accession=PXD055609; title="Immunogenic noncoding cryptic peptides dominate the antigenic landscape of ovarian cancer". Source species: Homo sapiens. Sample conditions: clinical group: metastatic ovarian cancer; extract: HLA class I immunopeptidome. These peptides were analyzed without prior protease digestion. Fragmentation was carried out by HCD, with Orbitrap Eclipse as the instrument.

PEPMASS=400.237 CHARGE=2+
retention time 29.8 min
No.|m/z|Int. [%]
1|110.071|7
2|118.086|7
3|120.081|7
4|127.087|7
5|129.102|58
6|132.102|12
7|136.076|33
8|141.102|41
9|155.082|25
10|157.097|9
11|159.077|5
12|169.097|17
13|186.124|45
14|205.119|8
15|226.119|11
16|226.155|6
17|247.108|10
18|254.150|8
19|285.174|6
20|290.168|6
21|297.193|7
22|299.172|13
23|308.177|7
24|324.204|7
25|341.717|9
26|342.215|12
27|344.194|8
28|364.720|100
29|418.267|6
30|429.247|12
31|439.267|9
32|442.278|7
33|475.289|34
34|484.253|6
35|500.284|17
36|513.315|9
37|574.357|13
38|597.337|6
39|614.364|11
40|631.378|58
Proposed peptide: APGVGKSAL [almost certain, 99%]
Share of listed intensity explained: 74% | Cleavages seen: 8 of 8 | Species: Homo sapiens | Precursor neutral mass: 798.459 Da
Fragment assignments: 127.087 [int(PG-CO)] | 129.102 [int(GV-CO)] | 132.102 [y1] | 141.102 [a2] | 155.082 [int(PG)] | 157.097 [int(GV)] | 159.077 [int(SA)] | 169.097 [b2] | 186.124 [int(GK)] | 226.119 [b3] | 254.150 [int(PGV)] | 290.168 [y3] | 299.172 [b7^2] | 342.215 [int(GVGK)] | 344.194 [int(GKSA)] | 364.720 [y8^2] | 418.267 [y4] | 439.267 [int(PGVGK)] | 475.289 [y5] | 574.357 [y6] | 597.337 [b7] | 631.378 [y7]